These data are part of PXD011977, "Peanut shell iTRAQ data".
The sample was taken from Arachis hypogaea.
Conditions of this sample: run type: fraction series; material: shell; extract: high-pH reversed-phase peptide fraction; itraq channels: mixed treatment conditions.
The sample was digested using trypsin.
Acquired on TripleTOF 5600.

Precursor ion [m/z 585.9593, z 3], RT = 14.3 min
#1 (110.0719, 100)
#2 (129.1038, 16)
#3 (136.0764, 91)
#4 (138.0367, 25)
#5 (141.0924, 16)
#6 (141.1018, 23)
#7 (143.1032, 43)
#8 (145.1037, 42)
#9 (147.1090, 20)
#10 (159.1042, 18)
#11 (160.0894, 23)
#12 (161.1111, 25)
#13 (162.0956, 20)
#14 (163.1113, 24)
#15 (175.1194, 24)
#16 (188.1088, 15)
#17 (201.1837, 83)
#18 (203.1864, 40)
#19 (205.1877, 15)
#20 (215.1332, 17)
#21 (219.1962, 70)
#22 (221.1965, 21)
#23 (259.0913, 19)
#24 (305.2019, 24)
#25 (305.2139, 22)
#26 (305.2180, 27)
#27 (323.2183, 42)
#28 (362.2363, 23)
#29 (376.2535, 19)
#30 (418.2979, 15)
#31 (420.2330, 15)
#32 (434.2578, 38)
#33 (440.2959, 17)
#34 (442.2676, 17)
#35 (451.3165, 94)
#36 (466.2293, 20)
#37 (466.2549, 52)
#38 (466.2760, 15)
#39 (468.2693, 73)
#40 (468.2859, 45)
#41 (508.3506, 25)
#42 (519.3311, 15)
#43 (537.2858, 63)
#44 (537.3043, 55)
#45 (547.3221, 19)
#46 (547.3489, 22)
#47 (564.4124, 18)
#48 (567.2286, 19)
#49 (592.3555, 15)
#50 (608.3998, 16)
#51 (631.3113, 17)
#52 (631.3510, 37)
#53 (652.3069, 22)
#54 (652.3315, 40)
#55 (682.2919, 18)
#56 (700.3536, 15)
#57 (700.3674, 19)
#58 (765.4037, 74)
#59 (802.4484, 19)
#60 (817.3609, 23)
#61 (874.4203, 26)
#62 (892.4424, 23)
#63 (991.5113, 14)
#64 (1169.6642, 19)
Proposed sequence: [+304.2054]-YYC[+57.0215]TVIDAPGHR
ID confidence: 0.99
Monoisotopic mass: 1754.8717 Da
Error: -8.9 ppm
Explained intensity: 30%
Cleavages seen: 7 of 11
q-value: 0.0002
Measured neutral mass: 1754.856 Da
What each peak is: imm H = 110.0719, imm Y = 136.0764, y7 = 765.4037, b1 = 468.2693, y5 = 537.2858, y4 = 466.2549, b2 = 631.3510, b4-H2O = 874.4203, y1 = 175.1194, whole tag = 305.2139, y6 = 652.3069